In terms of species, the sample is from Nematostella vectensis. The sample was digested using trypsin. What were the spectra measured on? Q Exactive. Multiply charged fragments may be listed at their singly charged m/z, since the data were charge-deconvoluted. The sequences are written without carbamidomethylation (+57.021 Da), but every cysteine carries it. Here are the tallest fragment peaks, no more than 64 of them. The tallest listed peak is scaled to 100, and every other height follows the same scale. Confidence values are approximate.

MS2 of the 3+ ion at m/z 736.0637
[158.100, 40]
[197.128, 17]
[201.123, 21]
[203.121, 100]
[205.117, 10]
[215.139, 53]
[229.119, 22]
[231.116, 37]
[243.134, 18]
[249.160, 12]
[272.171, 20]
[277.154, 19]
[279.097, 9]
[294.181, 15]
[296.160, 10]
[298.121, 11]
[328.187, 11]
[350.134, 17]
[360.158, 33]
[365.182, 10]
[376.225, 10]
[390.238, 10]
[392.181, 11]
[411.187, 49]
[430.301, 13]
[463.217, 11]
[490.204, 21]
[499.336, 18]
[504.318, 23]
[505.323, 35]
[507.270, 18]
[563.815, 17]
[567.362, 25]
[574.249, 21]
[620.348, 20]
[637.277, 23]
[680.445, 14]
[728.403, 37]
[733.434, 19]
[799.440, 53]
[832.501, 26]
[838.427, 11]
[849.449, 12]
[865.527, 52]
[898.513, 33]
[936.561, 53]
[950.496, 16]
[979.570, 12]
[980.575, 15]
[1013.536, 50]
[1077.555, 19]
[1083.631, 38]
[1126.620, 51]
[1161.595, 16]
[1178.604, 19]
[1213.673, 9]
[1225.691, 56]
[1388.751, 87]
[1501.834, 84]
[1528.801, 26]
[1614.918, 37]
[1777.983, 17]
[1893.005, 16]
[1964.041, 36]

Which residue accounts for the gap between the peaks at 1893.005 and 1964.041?
Gap 71.036: alanine (A), residue mass 71.037.

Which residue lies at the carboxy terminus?
R (arginine).

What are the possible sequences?
ELADYIIYVIDVAGGDKVPR
ID confidence: 0.99
Other contenders: none

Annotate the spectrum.
197.128: int(VP), 201.123: int(ID-CO), 215.139: a2, 229.119: int(ID), 243.134: b2, 249.160: int(YI-CO), 272.171: y2, 277.154: int(YI), 279.097: int(DY), 296.160: b3-H2O, 328.187: int(VID), 350.134: int(ADY), 376.225: int(IYV), 390.238: int(YII), 392.181: int(DYI), 411.187: b4-H2O, 463.217: int(LADY), 499.336: y4, 507.270: y10++, 563.815: y11++, 574.249: b5-H2O, 728.403: y7, 799.440: y8, 898.513: y9, 1013.536: y10, 1126.620: y11, 1225.691: y12, 1388.751: y13, 1501.834: y14, 1614.918: y15, 1777.983: y16, 1893.005: y17, 1964.041: y18

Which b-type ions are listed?
b2.

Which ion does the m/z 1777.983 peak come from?
The ion at m/z 1777.983 is y16, corresponding to the last 16 residues (YIIYVIDVAGGDKVPR), charge 1+.